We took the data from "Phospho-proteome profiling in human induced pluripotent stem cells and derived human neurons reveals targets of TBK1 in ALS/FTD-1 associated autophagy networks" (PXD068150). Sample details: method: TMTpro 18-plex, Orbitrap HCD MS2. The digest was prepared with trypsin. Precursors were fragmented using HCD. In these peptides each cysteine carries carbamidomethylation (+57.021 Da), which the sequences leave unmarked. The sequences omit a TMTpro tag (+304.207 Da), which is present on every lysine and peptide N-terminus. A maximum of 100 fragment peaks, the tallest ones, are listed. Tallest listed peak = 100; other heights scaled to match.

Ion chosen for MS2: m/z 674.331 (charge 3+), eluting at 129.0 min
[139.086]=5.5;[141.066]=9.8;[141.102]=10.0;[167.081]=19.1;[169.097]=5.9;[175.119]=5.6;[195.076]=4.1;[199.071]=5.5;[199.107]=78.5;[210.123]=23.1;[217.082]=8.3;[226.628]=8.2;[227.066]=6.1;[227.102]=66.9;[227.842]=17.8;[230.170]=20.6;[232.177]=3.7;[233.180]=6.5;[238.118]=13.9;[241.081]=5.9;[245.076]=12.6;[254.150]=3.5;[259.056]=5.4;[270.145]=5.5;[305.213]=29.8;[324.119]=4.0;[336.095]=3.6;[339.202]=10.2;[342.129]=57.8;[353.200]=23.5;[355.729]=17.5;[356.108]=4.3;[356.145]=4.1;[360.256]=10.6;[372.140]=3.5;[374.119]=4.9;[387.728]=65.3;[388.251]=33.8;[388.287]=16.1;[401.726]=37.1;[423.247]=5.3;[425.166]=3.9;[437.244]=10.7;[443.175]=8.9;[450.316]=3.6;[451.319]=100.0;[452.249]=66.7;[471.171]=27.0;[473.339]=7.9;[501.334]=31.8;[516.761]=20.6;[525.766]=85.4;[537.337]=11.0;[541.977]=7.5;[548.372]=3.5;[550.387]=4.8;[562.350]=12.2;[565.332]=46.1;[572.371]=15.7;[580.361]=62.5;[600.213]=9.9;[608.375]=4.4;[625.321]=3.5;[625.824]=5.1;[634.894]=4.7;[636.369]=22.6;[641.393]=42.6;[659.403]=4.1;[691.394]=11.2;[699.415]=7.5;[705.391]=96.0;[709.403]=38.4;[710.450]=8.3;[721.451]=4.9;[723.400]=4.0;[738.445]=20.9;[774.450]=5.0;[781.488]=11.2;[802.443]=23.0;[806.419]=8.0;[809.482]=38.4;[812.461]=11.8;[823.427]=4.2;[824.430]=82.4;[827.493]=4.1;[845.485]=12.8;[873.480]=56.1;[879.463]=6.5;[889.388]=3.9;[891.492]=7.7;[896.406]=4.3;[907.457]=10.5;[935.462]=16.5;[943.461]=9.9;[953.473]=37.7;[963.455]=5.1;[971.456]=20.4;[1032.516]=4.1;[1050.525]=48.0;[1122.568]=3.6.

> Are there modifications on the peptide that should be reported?
Yes, it carries oxidation on M1 and phosphorylation on S4.

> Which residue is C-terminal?
Lysine [K].

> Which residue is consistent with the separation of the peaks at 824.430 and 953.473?
The peaks are 129.043 apart, matching glutamate (E) with residue mass 129.043.

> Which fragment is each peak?
- 451.319: y1+
- 705.391: b4-H3PO4+
- 525.766: y6++
- 824.430: y4+
- 199.107: PE-CO internal
- 227.102: PE internal
- 452.249: b1+
- 580.361: y2+
- 342.129: PED internal
- 873.480: b6-H3PO4+
- 1050.525: y6+
- 565.332: b2+
- 709.403: y3+
- 953.473: y5+
- 501.334: b2-CH4SO+
- 305.213: whole tag
- 471.171: PEDE internal
- 802.443: b5-H3PO4+
- 636.369: b3+
- 516.761: y6-H2O++
- 971.456: b6+
- 935.462: y5-H2O+
- 572.371: b3-CH4SO+
- 245.076: ED internal
- 562.350: y2-H2O+
- 691.394: y3-H2O+
- 537.337: a2+
- 907.457: b6-CH4SO+
- 141.102: PA-CO internal
- 943.461: a6+
- 600.213: PEDEE internal
- 217.082: ED-CO internal
- 806.419: y4-H2O+
- 227.066: ED-H2O internal
- 169.097: PA internal
- 374.119: EDE internal
- 608.375: a3+
- 356.108: EDE-H2O internal
- 1032.516: y6-H2O+
- 324.119: PED-H2O internal
- 336.095: AS[+79.9663]P internal

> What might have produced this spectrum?
M[+15.9949]LAS[+79.9663]PAPEDEEK (99%)

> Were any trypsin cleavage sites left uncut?
None present.

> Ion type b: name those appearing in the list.
b1, b2, b3 and b6.